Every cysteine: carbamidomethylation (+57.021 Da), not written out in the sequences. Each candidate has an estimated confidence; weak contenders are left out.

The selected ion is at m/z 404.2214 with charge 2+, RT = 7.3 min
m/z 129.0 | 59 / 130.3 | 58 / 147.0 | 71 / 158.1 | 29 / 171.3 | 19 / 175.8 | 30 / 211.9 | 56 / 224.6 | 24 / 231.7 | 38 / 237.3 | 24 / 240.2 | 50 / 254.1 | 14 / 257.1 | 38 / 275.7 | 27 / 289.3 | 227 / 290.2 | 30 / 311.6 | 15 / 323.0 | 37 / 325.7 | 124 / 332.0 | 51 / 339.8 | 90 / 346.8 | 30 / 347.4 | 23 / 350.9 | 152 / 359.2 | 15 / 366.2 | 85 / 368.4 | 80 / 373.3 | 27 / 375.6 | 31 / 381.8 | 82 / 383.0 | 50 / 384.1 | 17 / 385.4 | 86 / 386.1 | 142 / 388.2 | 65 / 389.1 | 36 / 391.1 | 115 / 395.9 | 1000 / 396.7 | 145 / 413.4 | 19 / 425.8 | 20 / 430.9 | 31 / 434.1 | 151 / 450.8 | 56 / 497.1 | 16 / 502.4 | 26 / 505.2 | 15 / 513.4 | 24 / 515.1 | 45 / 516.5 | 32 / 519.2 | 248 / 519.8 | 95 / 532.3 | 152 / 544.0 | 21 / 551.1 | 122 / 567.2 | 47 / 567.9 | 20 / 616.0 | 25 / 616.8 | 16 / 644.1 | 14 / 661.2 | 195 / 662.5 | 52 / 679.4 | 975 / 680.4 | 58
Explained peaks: 289.3 y3, 532.3 y5, 679.4 y6, 519.2 b4, 661.2 b6, 386.1 b3-H2O or y4-H2O, 680.4 y6 isotope
Peptide: KFQDAAK (moderate, 80%)
Observed mass: 806.428 Da

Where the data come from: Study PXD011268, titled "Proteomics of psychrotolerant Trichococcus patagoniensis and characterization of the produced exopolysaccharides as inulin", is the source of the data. Sample species: Trichococcus patagoniensis. The protein sample was treated with trypsin for digestion. The instrument in this experiment was LTQ Orbitrap; ions were fragmented by CID. The fragment scans are low resolution (about ±0.5 m/z).